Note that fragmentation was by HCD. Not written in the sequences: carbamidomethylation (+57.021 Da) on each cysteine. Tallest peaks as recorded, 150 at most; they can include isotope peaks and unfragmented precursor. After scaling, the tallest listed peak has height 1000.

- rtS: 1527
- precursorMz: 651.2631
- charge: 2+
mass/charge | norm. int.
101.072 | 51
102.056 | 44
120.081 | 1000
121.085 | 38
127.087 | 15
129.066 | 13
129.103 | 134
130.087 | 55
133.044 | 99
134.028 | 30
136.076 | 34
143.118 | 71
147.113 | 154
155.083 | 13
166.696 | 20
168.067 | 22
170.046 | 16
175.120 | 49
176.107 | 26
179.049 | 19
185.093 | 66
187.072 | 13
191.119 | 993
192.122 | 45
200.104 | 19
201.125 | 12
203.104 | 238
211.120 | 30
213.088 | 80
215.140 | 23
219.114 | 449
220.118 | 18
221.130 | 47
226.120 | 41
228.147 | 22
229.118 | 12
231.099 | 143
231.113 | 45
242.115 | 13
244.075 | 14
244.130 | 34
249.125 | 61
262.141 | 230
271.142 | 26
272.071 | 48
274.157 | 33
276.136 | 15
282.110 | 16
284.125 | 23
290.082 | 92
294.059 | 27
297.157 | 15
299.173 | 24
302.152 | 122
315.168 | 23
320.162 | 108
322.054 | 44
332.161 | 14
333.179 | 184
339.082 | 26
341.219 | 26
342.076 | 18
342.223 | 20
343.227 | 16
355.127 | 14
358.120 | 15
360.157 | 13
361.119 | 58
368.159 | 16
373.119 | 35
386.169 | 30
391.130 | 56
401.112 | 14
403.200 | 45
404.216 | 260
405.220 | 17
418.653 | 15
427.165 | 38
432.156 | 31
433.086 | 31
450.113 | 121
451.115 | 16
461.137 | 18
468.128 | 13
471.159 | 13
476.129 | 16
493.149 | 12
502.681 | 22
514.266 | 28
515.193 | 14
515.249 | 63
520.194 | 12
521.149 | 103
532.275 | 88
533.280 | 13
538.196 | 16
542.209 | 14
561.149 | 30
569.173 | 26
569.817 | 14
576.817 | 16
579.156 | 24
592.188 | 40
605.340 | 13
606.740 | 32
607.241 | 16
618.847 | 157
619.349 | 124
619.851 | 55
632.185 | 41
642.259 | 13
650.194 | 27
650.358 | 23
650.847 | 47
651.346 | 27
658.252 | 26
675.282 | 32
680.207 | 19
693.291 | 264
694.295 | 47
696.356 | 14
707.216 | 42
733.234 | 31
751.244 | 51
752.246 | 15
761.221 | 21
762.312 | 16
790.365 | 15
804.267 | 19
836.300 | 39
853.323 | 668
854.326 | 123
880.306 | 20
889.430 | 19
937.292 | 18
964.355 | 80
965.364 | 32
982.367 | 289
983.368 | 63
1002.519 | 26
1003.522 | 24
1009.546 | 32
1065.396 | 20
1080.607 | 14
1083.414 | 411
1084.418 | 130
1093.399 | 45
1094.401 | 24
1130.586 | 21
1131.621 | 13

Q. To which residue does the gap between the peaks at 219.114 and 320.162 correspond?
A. They sit 101.048 apart, and that matches threonine (T) (residue mass 101.048).

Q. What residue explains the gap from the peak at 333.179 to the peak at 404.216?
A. The gap comes to 71.037. The residue that fits is alanine (A), residue mass 71.037.

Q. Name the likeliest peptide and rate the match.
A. AFTECCQ(deam)AADK (0.99)

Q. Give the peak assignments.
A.
120.081 immonium F
191.119 a2
853.323 y7
219.114 b2
1083.414 y9
982.367 y8
693.291 y6
404.216 y4
203.104 int TE-CO
262.141 y2
333.179 y3
147.113 y1
231.099 int TE
129.103 y1-H2O
1084.418 y9 isotope
854.326 y7 isotope
302.152 b3-H2O
450.113 int ECC
320.162 b3
521.149 int CCQ(deam)A
133.044 immonium C(cam)
290.082 int EC
964.355 y8-H2O
213.088 int TE-H2O
515.249 y5-H2O
983.368 y8 isotope
249.125 int FT
361.119 int CQ(deam)A
391.130 int TEC
130.087 y1-NH3
272.071 int EC-H2O
694.295 y6 isotope
221.130 int FT-CO
231.113 int FT-H2O
192.122 a2 isotope
102.056 immonium E
836.300 y7-NH3
427.165 y7++
121.085 immonium F isotope
373.119 int TEC-H2O
244.130 y2-H2O
965.364 y8-H2O isotope
675.282 y6-H2O
606.740 y10-H2O++
432.156 int CQ(deam)AA
579.156 int ECCQ(deam)
315.168 y3-H2O
1065.396 y9-H2O
880.306 b7-H2O
220.118 b2 isotope
405.220 y4 isotope
451.115 int ECC isotope
607.241 y10-H2O++ isotope
538.196 int FTEC
418.653 y7-NH3++
542.209 y9++
187.072 int AD
642.259 precursor-H2O++

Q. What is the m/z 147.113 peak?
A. The peak at m/z 147.113 comes from y1, that is, the last residue (K), charge 1+.